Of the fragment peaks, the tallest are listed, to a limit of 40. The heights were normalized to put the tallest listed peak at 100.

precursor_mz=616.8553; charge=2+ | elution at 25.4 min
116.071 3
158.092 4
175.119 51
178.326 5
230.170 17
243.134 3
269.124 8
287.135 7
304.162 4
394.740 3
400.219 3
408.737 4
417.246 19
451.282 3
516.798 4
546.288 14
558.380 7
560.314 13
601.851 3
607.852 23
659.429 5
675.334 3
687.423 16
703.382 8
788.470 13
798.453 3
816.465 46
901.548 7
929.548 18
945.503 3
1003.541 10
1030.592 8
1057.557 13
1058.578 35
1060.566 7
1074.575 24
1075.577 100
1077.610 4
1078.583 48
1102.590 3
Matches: {"LSK(tmt)EEIER": "99%"}
Formula: C50[13C]4H94N13[15N]O18 | Matched intensity: 50% | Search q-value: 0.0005 | Precursor neutral mass: 1231.696 Da | Order taken from the database: none
Ions assigned:
* 175.12 = y1
* 304.16 = y2
* 417.25 = y3
* 546.29 = y4
* 675.33 = y5
* 516.80 = y6++
* 560.31 = y7++
* 558.38 = b3
* 687.42 = b4
* 816.47 = b5
* 408.74 = b5++
* 929.55 = b6
* 158.09 = y1-NH3
* 287.14 = y2-NH3
* 400.22 = y3-NH3
* 1102.59 = y7-NH3
* 798.45 = b5-H2O
* 659.43 = a4
* 788.47 = a5
* 607.85 = precursor-H2O++
* 243.13 = int EI
* 703.38 = int SK(tmt)EE
* 230.17 = cleaved tag

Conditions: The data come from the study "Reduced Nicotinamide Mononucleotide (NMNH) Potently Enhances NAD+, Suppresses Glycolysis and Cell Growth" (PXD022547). Derived from Homo sapiens. The digest was prepared with trypsin. Measured on Orbitrap Fusion Lumos (HCD).